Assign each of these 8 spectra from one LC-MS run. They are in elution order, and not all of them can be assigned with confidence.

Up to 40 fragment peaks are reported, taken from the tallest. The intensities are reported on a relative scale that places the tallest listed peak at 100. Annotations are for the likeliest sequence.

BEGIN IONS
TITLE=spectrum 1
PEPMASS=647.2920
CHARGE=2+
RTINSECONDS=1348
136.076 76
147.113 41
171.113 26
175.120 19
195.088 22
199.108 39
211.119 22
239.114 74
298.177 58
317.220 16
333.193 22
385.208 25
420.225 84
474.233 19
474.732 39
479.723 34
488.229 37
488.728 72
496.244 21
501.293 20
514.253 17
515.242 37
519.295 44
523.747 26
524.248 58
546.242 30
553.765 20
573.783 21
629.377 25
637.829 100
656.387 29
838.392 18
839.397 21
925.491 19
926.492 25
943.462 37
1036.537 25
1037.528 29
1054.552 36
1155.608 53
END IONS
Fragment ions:
136.076  Imm-Y
175.120  y1
553.765  y10^2
656.387  y6
943.462  y9
Peptide candidates:
* DAYGDDGPAQKR via the M+1 peak [0.65]

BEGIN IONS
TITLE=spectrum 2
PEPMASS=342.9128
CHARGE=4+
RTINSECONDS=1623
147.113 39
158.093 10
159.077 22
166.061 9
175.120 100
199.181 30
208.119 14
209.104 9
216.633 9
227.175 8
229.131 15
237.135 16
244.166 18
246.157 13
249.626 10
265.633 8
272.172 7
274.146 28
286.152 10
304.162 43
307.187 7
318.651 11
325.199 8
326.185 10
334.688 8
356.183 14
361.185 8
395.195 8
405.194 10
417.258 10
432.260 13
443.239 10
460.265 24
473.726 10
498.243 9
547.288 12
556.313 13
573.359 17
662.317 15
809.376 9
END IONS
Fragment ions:
158.093  y1-17
159.077  a2
175.120  y1
208.119  y3-17^2
209.104  internal AH
216.633  y3^2
237.135  internal HV
265.633  y4-17^2
274.146  y4^2
286.152  y2-18
304.162  y2
405.194  y6^2
432.260  y3
473.726  y7^2
547.288  y4
662.317  y5
809.376  y6
Peptide candidates:
* N[+0.9840]AHVHFDDKER [0.90]
Share of listed intensity explained: 53%
Backbone bonds with an ion: 7 of 10

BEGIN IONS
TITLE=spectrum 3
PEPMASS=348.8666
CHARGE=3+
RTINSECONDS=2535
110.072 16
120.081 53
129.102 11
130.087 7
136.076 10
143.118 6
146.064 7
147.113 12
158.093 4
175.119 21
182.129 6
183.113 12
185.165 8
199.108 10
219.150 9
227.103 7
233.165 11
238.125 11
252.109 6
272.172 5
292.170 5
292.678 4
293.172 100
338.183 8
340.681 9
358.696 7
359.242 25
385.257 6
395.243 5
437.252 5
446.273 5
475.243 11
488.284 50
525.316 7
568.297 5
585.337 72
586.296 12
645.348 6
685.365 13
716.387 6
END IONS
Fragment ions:
110.072  Imm-H
136.076  Imm-Y
158.093  y1-17
175.119  y1
238.125  y3^2
338.183  y2
358.696  y6^2
437.252  b5-18
475.243  y3
645.348  y5
716.387  y6
Peptide candidates:
* QVVAGIHYR via the M+2 peak [0.99]
Share of listed intensity explained: 18%
Backbone bonds with an ion: 5 of 8
Protein match: Cysteine proteinase (A0A8R2C5E0)

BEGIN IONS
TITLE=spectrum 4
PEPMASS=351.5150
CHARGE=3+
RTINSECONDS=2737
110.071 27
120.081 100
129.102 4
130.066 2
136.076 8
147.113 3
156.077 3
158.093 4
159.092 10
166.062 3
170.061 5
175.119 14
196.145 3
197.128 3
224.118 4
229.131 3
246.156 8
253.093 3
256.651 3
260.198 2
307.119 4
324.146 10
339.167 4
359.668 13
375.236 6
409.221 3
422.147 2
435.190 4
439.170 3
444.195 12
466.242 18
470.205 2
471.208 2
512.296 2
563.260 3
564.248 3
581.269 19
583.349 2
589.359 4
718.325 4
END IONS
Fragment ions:
110.071  Imm-H
158.093  y1-17
175.119  y1
256.651  y4^2
339.167  b3
375.236  y3
470.205  b4
512.296  y4
Peptide candidates:
* QLD[-18.0106]MAHSLR [0.60]

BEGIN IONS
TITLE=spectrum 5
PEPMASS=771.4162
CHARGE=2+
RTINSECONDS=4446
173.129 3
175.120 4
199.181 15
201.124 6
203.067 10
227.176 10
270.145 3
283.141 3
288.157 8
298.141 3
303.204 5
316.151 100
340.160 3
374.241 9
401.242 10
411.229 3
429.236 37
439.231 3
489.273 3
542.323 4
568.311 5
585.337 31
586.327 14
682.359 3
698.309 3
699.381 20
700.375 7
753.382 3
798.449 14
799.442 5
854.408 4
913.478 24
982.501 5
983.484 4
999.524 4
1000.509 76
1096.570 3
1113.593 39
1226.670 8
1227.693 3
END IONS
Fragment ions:
173.129  internal IS-28
199.181  internal II-28
201.124  internal IS
203.067  b2
227.176  internal II
283.141  internal PNA
288.157  a3
298.141  b3-18
303.204  y3
316.151  b3
374.241  y4
401.242  a4
411.229  b4-18
429.236  b4
439.231  internal PNAGV
542.323  b5
568.311  y6-17
585.337  y6
682.359  y7-17
699.381  y7
798.449  y8
913.478  y9
982.501  y10-18
983.484  y10-17
1000.509  y10
1096.570  y11-17
1113.593  y11
1226.670  y12
Peptide candidates:
* SDIIISN[+0.9840]VNPNAGVK [0.95]
Share of listed intensity explained: 89%
Backbone bonds with an ion: 10 of 14

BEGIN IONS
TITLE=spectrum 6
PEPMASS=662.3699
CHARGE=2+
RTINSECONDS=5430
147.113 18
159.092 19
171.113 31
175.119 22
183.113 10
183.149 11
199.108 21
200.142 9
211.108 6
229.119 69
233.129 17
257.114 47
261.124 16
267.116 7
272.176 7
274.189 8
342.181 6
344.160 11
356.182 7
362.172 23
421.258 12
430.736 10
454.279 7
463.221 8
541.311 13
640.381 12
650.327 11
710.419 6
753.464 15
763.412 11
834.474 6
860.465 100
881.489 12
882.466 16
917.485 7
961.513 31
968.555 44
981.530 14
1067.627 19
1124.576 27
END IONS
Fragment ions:
147.113  y1
229.119  a2
257.114  b2
356.182  b3
454.279  y4
541.311  y5
640.381  y6
753.464  y7
968.555  y9
1067.627  y10
Peptide candidates:
* [+42.0106]-DVVSQLVSHGIK [0.70]

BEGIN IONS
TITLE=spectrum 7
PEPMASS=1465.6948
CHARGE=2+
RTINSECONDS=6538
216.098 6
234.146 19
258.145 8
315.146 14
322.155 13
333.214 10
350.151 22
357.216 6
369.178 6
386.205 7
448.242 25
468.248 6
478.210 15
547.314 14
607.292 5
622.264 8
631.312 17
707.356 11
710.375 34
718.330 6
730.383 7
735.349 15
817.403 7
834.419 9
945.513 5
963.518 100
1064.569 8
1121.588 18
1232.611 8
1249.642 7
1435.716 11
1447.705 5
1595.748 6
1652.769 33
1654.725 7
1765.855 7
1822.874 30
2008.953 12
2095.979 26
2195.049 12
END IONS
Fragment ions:
216.098  internal QS
234.146  y2
258.145  internal SGI
315.146  internal WQ
322.155  a2
333.214  y3
350.151  b2
357.216  internal SGIV
386.205  internal QSGI
448.242  y4
478.210  b3
547.314  y5
622.264  b5
631.312  internal PGVYVD
707.356  a6
710.375  y6
718.330  b6-17
735.349  b6
834.419  b7
945.513  y9-18
963.518  y9
1064.569  y10
1121.588  y11
1232.611  y12-17
1249.642  y12
1435.716  y14
1595.748  y15
1652.769  y16
1765.855  y17
1822.874  y18
2008.953  y19
2095.979  y20
2195.049  y21
Peptide candidates:
* YWQSGIVSWGIGC[+57.0215]GEQGTPGVYVDVSK via the M+1 peak [0.99]
Share of listed intensity explained: 93%
Backbone bonds with an ion: 20 of 26
Protein match: Phenoloxidase-activating factor 2 (A0A8R2M6P2)

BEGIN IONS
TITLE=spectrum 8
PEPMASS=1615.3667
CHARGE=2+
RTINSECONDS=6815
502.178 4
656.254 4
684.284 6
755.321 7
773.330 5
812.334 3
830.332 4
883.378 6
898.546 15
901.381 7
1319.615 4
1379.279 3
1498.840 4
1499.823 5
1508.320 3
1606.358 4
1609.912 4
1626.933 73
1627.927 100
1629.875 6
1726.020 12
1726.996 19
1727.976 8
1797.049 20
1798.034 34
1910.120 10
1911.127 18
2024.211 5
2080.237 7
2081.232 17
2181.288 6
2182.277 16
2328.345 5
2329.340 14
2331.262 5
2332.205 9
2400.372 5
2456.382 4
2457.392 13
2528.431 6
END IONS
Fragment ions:
684.284  b7-18
755.321  b8-18
773.330  b8
812.334  b9-18
883.378  b10-18
898.546  y8
901.381  b10
1319.615  b14
1498.840  y30-18^2
1606.358  precursor-17^2
1609.912  y15-17
1626.933  y15
1627.927  y15 M+1
1726.020  y16
1797.049  y17
1910.120  y18
1911.127  y18 M+1
2080.237  y20
2081.232  y20 M+1
2181.288  y21
2182.277  y21 M+1
2328.345  y22
2329.340  y22 M+1
2456.382  y24
2457.392  y24 M+1
Peptide candidates:
* VDEEGATAGAFTGLIAVPTSSLSRPPPSLLFK via the M+1 peak [0.90]
Share of listed intensity explained: 76%
Backbone bonds with an ion: 9 of 31
Protein match: Antichymotrypsin-1 (Q03383)

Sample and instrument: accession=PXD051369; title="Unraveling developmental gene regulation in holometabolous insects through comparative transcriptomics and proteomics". The sample derives from Bombyx mori. Recorded for this sample: material: whole animal; time: pupa, day 3 post-pupation; stage: pupa. enzyme=trypsin. Instrument: Orbitrap Exploris 480 (fragmentation by HCD).